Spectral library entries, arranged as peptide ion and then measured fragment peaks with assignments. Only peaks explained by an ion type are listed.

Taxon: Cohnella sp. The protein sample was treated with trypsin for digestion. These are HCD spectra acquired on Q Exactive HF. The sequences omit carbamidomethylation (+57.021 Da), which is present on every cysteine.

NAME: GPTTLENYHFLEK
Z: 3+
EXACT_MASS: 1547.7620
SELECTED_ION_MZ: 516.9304
m/z  intensidad  asignación
102.056  32  immonium E
110.072  34  immonium H
120.081  47  immonium F
127.087  100  a2
129.102  59  y1-H2O
130.087  43  y1-NH3
136.076  75  immonium Y
147.113  54  y1
155.082  66  b2
256.130  14  b3
276.158  12  y2
497.924  15  y12^3
531.261  12  y8-H2O^2
536.310  20  y4
540.266  15  y8^2
596.808  30  y9^2
647.327  31  y10^2
697.857  23  y11^2
950.473  22  y7
1079.522  23  y8
END
Estimated confidence: 99%

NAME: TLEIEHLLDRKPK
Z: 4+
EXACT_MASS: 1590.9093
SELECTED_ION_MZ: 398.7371
m/z  intensidad  asignación
102.056  13  immonium E
110.072  20  immonium H
129.102  34  y1-H2O
130.087  7  y1-NH3
147.113  11  y1
187.145  100  a2
197.129  18  b2-H2O
215.139  51  b2
226.155  6  y2-H2O
243.135  15  int(LE)
244.167  11  y2
251.150  5  int(HL)
264.685  5  y4^2
267.110  9  int(EH)
380.191  6  int(IEH)
416.917  5  y10^3
435.284  10  y7^2
495.306  5  y8-NH3^2
503.814  26  y8^2
559.329  11  y9-H2O^2
559.830  12  y9-H2O^2+i
568.333  24  y9^2
624.876  28  y10^2
689.402  13  y11^2
756.474  8  y6
869.565  6  y7
END
Estimated confidence: 99%